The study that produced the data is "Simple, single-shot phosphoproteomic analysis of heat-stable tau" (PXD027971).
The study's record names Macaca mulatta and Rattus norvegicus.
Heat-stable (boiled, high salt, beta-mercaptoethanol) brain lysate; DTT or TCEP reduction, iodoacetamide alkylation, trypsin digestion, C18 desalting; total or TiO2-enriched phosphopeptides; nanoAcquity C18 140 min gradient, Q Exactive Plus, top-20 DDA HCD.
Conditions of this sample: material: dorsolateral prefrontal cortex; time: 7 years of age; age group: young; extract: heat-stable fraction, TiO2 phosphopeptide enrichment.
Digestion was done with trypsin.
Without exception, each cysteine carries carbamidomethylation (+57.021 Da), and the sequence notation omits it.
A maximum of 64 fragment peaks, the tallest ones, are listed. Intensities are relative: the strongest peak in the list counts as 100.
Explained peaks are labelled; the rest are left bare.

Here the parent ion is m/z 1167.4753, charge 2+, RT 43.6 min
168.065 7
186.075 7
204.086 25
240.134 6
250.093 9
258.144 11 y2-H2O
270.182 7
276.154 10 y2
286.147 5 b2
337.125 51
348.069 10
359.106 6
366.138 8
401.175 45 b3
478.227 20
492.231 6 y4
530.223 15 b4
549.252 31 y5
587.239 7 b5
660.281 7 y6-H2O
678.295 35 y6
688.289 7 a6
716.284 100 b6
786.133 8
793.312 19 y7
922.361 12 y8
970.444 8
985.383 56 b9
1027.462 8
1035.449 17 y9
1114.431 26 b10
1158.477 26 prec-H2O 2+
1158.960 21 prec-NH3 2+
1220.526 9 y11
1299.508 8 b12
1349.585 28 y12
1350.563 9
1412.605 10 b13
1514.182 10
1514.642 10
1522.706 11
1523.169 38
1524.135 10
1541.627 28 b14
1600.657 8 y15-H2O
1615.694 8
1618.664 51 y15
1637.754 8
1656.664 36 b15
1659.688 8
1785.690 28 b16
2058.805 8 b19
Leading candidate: REDEGEPGDEGQLEDEGSQ(deam)EK (prob. 98%)
Molecular formula: C91H140N26O46 | Theoretical neutral mass: 2332.9415 Da | Intensity explained: 70% | Backbone bonds with an ion: 14 of 20 | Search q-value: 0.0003 | Observed mass: 2332.936 Da | Residues whose order the peaks leave open: R1-E2, P7-D9, G11-Q12, S18-Q19, E20-K21